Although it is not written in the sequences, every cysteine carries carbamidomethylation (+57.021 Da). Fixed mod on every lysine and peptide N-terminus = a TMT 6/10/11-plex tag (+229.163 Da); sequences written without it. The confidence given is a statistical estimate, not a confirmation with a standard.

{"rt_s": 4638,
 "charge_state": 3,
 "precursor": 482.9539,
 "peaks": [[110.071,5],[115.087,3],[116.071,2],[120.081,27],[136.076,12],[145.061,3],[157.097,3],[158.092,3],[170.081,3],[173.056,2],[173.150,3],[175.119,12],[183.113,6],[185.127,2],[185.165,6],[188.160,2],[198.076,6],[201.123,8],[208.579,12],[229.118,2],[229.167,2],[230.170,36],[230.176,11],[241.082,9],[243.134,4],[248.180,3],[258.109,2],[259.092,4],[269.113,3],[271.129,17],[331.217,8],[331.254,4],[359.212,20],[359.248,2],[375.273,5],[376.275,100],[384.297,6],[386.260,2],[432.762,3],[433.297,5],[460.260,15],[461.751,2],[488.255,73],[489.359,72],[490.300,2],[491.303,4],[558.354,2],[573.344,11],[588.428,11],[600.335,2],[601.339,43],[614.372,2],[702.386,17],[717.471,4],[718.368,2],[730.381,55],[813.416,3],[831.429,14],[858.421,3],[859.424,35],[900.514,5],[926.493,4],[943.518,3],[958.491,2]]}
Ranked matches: {"EELEEVIK": 0.99}
Modifications: only the fixed ones | Elemental formula: C59[13C]8H113N11[15N]2O21 | Theoretical neutral mass: 1445.8383 Da | Precursor mass error: +1.1 ppm | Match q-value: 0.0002 | From protein: Proteasome subunit alpha type-5 (PSMA5, P28066) | Protein positions: 232-239
Peaks accounted for: 376.275 [y1]; 488.255 [b2]; 489.359 [y2]; 730.381 [b4]; 601.339 [b3]; 230.170 [cleaved tag]; 859.424 [b5]; 359.212 [b1]; 702.386 [a4]; 460.260 [a2]; 831.429 [a5]; 573.344 [a3]; 588.428 [y3]; 241.082 [internal EE-H2O]; 331.217 [a1]; 201.123 [internal EV-CO]; 717.471 [y4]; 243.134 [internal EL]; 259.092 [internal EE]; 958.491 [b6]; 359.248 [y1-NH3]; 229.118 [internal EV]

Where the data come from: Species sampled: Homo sapiens. Experimental condition: run type: fraction series; material: cells; fraction: 1. Peptides were produced with trypsin as the protease. The instrument was Q Exactive HF, and the fragmentation method was HCD.